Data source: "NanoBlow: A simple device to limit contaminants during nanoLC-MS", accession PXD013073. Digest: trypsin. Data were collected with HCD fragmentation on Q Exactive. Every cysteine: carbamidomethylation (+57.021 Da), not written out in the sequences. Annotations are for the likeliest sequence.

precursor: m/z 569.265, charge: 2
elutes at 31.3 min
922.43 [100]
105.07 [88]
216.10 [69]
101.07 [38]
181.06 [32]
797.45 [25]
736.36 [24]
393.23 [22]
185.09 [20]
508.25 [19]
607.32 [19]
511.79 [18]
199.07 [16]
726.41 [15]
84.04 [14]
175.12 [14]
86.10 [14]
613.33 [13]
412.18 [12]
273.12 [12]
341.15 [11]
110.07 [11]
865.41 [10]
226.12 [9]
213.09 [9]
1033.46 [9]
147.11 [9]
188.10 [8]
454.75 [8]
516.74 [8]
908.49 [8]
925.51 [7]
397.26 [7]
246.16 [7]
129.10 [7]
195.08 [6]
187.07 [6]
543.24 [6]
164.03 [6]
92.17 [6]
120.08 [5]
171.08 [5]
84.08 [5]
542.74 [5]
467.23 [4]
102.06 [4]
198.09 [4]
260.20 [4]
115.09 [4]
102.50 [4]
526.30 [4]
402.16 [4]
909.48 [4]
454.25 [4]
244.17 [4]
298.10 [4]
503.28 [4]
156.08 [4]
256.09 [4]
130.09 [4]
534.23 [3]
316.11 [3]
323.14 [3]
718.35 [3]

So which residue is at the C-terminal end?
Residue: arginine (R).

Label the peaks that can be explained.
{"922.43": "y8", "216.10": "b2", "101.07": "Imm-Q", "736.36": "y6", "393.23": "y3", "508.25": "y4", "607.32": "y5", "199.07": "b2-NH3", "84.04": "Imm-E-H2O", "175.12": "y1", "273.12": "b3", "865.41": "y7", "1033.46": "y9-NH3", "188.10": "a2", "516.74": "y9-H2O++", "246.16": "y2", "187.07": "int GE", "120.08": "Imm-F", "102.06": "Imm-E", "198.09": "b2-H2O", "402.16": "b4", "298.10": "int GEE-H2O", "256.09": "b3-NH3", "316.11": "int GEE", "718.35": "y6-H2O"}

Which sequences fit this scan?
SQGEEVDFAR
Conf.: 0.99

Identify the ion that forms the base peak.
m/z 922.43, ion y8, the last 8 residues (GEEVDFAR), charge 1+.

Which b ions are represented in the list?
b2, b3 and b4.

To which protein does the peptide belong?
N(G),N(G)-dimethylarginine dimethylaminohydrolase 1 (Ddah1, Q9CWS0), residues 33 to 42.